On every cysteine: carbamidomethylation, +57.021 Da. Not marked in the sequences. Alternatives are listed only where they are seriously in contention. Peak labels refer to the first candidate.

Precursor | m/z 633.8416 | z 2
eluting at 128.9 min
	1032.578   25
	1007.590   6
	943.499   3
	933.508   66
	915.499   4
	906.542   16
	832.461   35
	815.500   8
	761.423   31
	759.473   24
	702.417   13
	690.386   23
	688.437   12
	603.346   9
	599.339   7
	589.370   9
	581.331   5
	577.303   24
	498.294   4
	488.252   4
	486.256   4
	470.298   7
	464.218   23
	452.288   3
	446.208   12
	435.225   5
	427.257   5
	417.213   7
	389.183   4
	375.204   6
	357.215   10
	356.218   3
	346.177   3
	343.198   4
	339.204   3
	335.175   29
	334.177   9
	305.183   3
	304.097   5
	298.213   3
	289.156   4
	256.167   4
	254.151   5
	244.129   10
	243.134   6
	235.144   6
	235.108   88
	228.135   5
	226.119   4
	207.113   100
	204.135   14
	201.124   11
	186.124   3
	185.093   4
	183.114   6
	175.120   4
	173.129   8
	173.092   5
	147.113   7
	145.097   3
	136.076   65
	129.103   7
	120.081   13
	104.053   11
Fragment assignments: 147.113 (y1 +K) | 204.135 (y2 +G) | 335.175 (y3 +M) | 464.218 (y4 +E) | 761.423 (y7 +ALL) | 832.461 (y8 +A) | 933.508 (y9 +T) | 1032.578 (y10 +V) | 235.108 (b2 +AY) | 334.177 (b3 +V) | 435.225 (b4 +T) | 577.303 (b6 +AA) | 690.386 (b7 +L) | 129.103 (y1-H2O) | 186.124 (y2-H2O) | 446.208 (y4-H2O) | 915.499 (y9-H2O) | 417.213 (b4-H2O) | 488.252 (b5-H2O) | 207.113 (a2) | 145.097 (TA-CO internal) | 173.092 (TA internal) | 173.129 (VT-CO internal) | 183.114 (VT-H2O internal) | 201.124 (VT internal) | 226.119 (TAA-H2O internal) | 243.134 (LE internal) | 244.129 (TAA internal) | 256.167 (AAL internal) | 298.213 (ALL internal) | 343.198 (VTAA internal) | 356.218 (LLE internal) | 357.215 (TAAL internal) | 427.257 (ALLE internal) | 104.053 (immonium M) | 136.076 (immonium Y)
Plausible peptides:
  AYVTAALLEMGK - secure
Modified residues: none
Calculated monoisotopic mass: 1265.6690 Da
Error: -0.2 ppm
Explained intensity: 77%
Bond coverage: 10 of 11
Protein match: Alpha-2-macroglobulin-like protein 1 (A2ML1, A8K2U0)
Protein positions: 1099-1110
Neutral mass: 1265.669 Da

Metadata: Sample from Homo sapiens. Experimental condition: material: stimulated saliva; extract: LysC and trypsin digest; method: nano-LC C18 reversed phase, Q Exactive HF, top12 DDA HCD. The fragments were produced by HCD.